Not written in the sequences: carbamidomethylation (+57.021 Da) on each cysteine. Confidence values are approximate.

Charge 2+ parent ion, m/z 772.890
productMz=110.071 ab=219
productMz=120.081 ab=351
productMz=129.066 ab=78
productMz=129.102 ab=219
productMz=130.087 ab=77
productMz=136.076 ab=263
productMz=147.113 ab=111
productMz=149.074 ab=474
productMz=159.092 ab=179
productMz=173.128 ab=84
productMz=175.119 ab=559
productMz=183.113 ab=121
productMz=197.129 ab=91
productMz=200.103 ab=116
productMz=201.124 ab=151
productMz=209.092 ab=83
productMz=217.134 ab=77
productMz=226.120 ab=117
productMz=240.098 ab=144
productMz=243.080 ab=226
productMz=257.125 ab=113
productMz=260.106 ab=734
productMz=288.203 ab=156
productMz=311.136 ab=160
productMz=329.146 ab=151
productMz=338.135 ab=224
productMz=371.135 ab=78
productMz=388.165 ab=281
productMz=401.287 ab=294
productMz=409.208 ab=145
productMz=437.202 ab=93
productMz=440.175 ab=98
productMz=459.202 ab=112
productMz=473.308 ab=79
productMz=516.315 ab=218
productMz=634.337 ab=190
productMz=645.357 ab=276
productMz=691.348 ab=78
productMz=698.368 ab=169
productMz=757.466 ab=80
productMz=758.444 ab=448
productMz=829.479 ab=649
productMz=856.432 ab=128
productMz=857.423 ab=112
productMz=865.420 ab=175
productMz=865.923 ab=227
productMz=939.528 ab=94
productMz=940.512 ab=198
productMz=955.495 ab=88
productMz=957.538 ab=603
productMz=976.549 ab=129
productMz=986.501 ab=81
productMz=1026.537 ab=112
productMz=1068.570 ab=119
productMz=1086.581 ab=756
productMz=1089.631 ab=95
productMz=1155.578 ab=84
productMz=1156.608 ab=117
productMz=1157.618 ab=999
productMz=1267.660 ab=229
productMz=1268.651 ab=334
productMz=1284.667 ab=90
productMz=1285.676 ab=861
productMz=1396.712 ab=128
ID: MQQAEQALQ[+0.9840]DILR
Confidence: very strong
Modifications: deamidation on Q9 | Elemental formula: C64H109N19O23S | Bonds covered: 11 of 12 | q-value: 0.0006 | From protein: Laminin subunit gamma-2 (LAMC2, Q13753) | Precursor neutral mass: 1543.765 Da
Matched peaks:
175.119	y1
200.103	internal QA
243.080	b2-NH3
257.125	internal QQ
260.106	b2
288.203	y2
311.136	internal QAE-H2O
329.146	internal QAE
371.135	b3-NH3
388.165	b3
401.287	y3
459.202	b4
516.315	y4
634.337	y11-H2O++
645.357	y5
698.368	y12-H2O++
758.444	y6
829.479	y7
939.528	y8-H2O
940.512	y8-NH3
957.538	y8
1068.570	y9-H2O
1086.581	y9
1157.618	y10
1267.660	y11-H2O
1268.651	y11-NH3
1285.676	y11
1396.712	y12-NH3

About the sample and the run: Organism of origin: Homo sapiens. The sample: material: integrin adhesion complexes from keratinocytes; time: 72 h culture; extract: DTBP-crosslinked integrin adhesion complex isolation, in-gel trypsin digestion. The sample was digested using trypsin. The mass spectrometer used for acquisition was Q Exactive HF.